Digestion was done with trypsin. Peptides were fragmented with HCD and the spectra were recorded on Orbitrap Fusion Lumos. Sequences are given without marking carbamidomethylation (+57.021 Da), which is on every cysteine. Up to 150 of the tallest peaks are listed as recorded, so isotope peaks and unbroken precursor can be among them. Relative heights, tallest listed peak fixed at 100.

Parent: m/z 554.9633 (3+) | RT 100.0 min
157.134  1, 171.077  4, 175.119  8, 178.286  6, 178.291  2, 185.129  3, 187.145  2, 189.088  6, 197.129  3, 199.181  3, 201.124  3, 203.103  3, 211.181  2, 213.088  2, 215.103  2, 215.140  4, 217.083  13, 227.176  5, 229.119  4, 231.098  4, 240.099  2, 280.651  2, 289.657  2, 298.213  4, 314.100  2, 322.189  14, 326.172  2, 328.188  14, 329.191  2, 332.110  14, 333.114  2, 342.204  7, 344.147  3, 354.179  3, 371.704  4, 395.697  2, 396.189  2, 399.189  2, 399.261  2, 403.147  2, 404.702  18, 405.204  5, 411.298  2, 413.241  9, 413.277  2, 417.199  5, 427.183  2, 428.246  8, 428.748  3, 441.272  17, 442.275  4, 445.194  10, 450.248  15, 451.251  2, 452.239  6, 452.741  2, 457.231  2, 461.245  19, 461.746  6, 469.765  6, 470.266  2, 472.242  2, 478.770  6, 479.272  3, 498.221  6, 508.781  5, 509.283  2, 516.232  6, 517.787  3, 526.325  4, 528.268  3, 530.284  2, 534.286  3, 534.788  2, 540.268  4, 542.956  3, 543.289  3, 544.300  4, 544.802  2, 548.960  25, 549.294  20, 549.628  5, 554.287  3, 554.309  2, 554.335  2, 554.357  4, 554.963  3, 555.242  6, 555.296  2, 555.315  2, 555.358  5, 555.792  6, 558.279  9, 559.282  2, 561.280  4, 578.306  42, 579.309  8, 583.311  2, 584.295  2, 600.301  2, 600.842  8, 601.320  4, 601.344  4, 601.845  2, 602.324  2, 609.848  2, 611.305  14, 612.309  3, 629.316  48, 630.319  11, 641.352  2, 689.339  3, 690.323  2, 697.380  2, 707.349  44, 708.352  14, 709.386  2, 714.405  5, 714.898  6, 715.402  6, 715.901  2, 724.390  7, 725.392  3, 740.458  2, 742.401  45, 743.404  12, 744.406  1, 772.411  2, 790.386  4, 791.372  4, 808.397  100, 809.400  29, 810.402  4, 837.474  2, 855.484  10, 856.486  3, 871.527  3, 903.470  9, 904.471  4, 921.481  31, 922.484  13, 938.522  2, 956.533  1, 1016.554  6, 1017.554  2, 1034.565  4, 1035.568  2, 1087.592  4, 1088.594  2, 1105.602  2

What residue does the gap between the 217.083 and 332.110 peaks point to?
gap=115.027; residue=aspartate (D); residue mass=115.027

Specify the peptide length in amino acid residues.
Residues: 14.

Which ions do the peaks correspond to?
175.119 is y1 +R, 322.189 is y2 +F, 450.248 is y3 +Q, 578.306 is y4 +Q, 289.657 is y4 2+, 707.349 is y5 +E, 354.179 is y5 2+, 808.397 is y6 +T, 404.702 is y6 2+, 921.481 is y7 +L, 461.245 is y7 2+, 1034.565 is y8 +I, 517.787 is y8 2+, 1105.602 is y9 +A, 609.848 is y10 2+ +L, 217.083 is b2 +TD, 332.110 is b3 +D, 445.194 is b4 +I, 558.279 is b5 +L, 629.316 is b6 +A, 742.401 is b7 +I, 855.484 is b8 +L, 956.533 is b9 +T, 561.280 is y4-NH3, 689.339 is y5-H2O, 690.323 is y5-NH3, 790.386 is y6-H2O, 791.372 is y6-NH3, 395.697 is y6-H2O 2+, 396.189 is y6-NH3 2+, 903.470 is y7-H2O, 452.239 is y7-H2O 2+, 1016.554 is y8-H2O, 508.781 is y8-H2O 2+, 1087.592 is y9-H2O, 544.300 is y9-H2O 2+, 600.842 is y10-H2O 2+, 714.898 is y12-H2O 2+, 772.411 is y13-H2O 2+, 314.100 is b3-H2O, 427.183 is b4-H2O, 540.268 is b5-H2O, 611.305 is b6-H2O, 724.390 is b7-H2O, 837.474 is b8-H2O, 938.522 is b9-H2O, 189.088 is a2, 417.199 is a4, 530.284 is a5, 601.320 is a6, 714.405 is a7, 548.960 is parent-H2O 3+, 554.963 is parent 3+, 157.134 is int LA-CO, 185.129 is int LA, 187.145 is int LT-CO, 197.129 is int LT-H2O, 199.181 is int IL-CO, 201.124 is int DI-CO, 203.103 is int TE-CO, 213.088 is int TE-H2O, 215.140 is int LT, 227.176 is int IL, 229.119 is int DI, 231.098 is int TE, 298.213 is int ILA, 342.204 is int DIL, 344.147 is int DDI, 399.261 is int AILT, 411.298 is int ILAI, 413.241 is int DILA, 457.231 is int DDIL, 472.242 is int LTEQ, 333.114 is b3 isotope, 405.204 is y6 2+ isotope, 451.251 is y3 isotope, 452.741 is y7-H2O 2+ isotope, 461.746 is y7 2+ isotope, 509.283 is y8-H2O 2+ isotope, 544.802 is y9-H2O 2+ isotope, 549.294 is parent-H2O 3+ isotope, 549.628 is parent-H2O 3+ 2nd isotope, 555.296 is parent 3+ isotope, 559.282 is b5 isotope, 579.309 is y4 isotope, 601.344 is y10-H2O 2+ isotope, 601.845 is y10-H2O 2+ 2nd isotope, 602.324 is a6 isotope, 612.309 is b6-H2O isotope, 630.319 is b6 isotope, 708.352 is y5 isotope, 715.402 is y12-H2O 2+ isotope, 715.901 is y12-H2O 2+ 2nd isotope, 725.392 is b7-H2O isotope, 743.404 is b7 isotope, 744.406 is b7 2nd isotope, 809.400 is y6 isotope, 810.402 is y6 2nd isotope, 856.486 is b8 isotope, 904.471 is y7-H2O isotope, 922.484 is y7 isotope, 1017.554 is y8-H2O isotope, 1035.568 is y8 isotope, 1088.594 is y9-H2O isotope

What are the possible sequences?
TDDILAILTEQQFR
Estimated confidence: almost certain, 99%

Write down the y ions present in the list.
y1, y2, y3, y4, y5, y6, y7, y8, y9 and y10.

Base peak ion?
For m/z 808.397, the assignment is y6: the last 6 residues (TEQQFR), charge 1+.